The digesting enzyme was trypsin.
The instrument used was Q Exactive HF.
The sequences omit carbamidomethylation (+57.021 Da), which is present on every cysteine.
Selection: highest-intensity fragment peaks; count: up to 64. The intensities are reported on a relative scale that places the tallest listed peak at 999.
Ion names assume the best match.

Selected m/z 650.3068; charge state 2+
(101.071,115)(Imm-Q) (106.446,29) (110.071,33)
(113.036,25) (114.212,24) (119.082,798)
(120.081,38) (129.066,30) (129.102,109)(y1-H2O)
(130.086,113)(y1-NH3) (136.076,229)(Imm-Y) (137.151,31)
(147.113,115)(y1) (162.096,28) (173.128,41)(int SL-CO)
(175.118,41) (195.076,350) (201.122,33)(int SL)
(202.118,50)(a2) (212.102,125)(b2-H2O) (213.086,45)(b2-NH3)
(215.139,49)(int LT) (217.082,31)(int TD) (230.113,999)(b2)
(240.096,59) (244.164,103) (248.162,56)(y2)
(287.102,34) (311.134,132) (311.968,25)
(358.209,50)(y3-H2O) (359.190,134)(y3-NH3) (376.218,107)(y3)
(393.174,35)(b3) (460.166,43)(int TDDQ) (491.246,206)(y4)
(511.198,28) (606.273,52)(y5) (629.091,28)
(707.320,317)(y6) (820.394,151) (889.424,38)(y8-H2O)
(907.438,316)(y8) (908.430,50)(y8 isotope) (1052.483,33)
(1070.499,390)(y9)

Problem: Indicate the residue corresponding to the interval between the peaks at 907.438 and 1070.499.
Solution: It works out to 163.061, which fits tyrosine (Y) (residue mass 163.063).

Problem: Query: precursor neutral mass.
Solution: The m/z less the proton mass (1.00728), all multiplied by 2, is 1298.599 Da.

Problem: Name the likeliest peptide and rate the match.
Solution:
1) TQYSLTDDQTK (high, 99%)